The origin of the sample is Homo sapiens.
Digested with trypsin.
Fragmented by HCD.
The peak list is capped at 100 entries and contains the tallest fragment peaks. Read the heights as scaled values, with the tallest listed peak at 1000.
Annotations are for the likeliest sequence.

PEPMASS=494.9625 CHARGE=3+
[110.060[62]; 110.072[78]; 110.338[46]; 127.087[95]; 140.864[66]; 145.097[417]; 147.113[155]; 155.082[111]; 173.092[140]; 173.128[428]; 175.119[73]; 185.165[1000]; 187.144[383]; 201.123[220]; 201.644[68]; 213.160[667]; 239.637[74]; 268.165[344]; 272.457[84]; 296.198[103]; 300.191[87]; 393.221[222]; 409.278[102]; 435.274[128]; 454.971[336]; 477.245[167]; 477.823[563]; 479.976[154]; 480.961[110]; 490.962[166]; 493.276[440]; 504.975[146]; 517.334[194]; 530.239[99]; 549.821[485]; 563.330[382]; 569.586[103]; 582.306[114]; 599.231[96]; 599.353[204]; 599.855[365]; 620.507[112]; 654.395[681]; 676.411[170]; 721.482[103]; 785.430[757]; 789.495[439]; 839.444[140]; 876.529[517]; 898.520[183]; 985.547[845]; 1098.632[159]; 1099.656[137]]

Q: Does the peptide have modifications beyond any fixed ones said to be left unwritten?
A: None.

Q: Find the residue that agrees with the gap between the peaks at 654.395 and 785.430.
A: The difference is 131.035, which corresponds to methionine (M), residue mass 131.040.

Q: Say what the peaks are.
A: 185.165: int(IV-CO), 985.547: y9, 785.430: y7, 654.395: y6, 213.160: int(IV), 549.821: y10++, 493.276: y9++, 173.128: int(LS-CO), 145.097: a2, 268.165: b3-H2O, 393.221: y7++, 201.123: int(LS), 599.353: y11++, 517.334: y5, 898.520: y8, 1098.632: y10, 147.113: y1, 173.092: b2, 155.082: b2-H2O, 300.191: y3-NH3, 110.072: imm H

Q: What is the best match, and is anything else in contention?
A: ATIVLSIMHLSGIK
Estimated probability: 99%
Not ruled out: n/a